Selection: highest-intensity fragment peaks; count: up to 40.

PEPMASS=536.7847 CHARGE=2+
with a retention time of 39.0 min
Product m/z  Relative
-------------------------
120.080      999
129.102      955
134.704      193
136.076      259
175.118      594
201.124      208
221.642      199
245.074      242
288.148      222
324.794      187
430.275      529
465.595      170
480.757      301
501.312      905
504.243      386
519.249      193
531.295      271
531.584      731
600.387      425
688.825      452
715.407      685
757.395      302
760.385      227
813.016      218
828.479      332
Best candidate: EDLDVAALAR
Confidence: confident
PTMs: none | Monoisotopic mass: 1071.5560 Da | Mass error: -1.1 ppm | Backbone bonds with an ion: 6 of 9 | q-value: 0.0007 | Organism: Caenorhabditis elegans | Measured neutral mass: 1071.555 Da
Explained peaks:
  175.118 y1
  245.074 b2
  430.275 y4
  501.312 y5
  600.387 y6
  715.407 y7

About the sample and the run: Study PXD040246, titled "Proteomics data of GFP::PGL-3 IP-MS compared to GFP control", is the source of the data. Sample species: Caenorhabditis elegans. Experimental condition: material: embryos; treatment: heat stress (26 °C); extract: GFP-Trap immunoprecipitation. Protease: trypsin. The fragmentation method was HCD, and the measurements were made on Orbitrap Exploris 480.